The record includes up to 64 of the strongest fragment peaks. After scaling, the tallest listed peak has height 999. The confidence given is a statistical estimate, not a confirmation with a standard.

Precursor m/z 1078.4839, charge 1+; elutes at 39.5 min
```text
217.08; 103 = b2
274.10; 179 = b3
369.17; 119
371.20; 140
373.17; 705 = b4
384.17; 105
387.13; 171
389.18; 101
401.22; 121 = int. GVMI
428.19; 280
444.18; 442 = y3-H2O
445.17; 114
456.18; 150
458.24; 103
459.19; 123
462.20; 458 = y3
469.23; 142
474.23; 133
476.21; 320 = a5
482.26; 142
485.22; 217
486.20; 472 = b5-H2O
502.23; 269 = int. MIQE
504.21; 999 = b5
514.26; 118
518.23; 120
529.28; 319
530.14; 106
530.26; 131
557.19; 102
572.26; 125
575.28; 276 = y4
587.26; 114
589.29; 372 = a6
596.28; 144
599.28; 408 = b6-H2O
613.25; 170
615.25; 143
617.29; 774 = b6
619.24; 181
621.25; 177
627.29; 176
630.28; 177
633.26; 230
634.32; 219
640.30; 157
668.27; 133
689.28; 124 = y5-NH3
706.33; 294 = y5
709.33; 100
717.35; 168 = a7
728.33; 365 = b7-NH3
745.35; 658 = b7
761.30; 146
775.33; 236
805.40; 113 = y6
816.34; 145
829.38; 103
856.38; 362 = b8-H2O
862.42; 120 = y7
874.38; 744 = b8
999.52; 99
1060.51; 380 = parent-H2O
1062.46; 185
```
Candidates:
* SEGVMIQEW | 0.99
Modified residues: none
Molecular formula: C47H71N11O16S
Calculated mass: 1077.4801 Da
Precursor error: -3.2 ppm
Explained intensity: 60%
Backbone bonds with an ion: 7 of 8
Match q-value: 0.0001
Protein match: Abnormal spindle-like microcephaly-associated protein (ASPM, Q8IZT6)
Residues: 2789-2797
Protein's organism: Homo sapiens
Observed mass: 1077.477 Da

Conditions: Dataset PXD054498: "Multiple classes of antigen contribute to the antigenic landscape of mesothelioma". The sample originates from Homo sapiens. Sample conditions: material: pleural effusion cells; clinical group: epithelioid malignant pleural mesothelioma; extract: HLA class I peptides (W6/32 immunoprecipitation). Enzyme: none (no digestion step). These spectra were measured on Bruker Daltonics timsTOF series.